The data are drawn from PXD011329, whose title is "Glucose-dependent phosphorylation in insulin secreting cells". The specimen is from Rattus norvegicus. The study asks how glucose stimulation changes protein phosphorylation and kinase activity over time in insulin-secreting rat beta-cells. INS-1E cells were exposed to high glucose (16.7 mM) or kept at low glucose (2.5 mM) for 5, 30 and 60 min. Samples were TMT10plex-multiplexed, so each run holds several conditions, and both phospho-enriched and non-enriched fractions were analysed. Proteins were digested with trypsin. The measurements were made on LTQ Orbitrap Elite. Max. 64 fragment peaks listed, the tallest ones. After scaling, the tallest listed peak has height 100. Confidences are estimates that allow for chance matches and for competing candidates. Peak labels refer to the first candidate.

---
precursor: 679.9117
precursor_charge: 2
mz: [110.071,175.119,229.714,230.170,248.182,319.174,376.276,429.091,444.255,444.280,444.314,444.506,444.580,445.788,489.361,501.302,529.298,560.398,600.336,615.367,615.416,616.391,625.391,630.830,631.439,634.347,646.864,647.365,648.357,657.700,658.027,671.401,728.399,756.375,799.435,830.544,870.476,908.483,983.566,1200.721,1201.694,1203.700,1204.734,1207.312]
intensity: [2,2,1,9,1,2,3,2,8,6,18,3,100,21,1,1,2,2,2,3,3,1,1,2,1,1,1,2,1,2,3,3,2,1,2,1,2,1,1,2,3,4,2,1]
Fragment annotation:
- cleaved tag, 230.170
- y1, 376.276
- parent-NH3^2, 671.401
- y3, 560.398
- b5, 728.399
- b4, 600.336
- b7, 870.476
- b6, 799.435
- b3, 529.298
- y2, 489.361
- y4, 631.439
- y6, 830.544
- b8, 983.566
- a3, 501.302
Match: (+229.16)-GNQAQAALK(+229.16)
Certainty: 90%
Modified residues: a TMT 6/10/11-plex tag on the N-terminus and a TMT 6/10/11-plex tag on K9
Explained intensity: 14%
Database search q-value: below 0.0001
Protein: Proline-rich coiled-coil 2C (Prrc2c, A0ABK0LXS5)
Position in protein: 2766-2774
Organism: Rattus norvegicus
Precursor neutral mass: 1357.809 Da
Order taken from the database: G1-Q3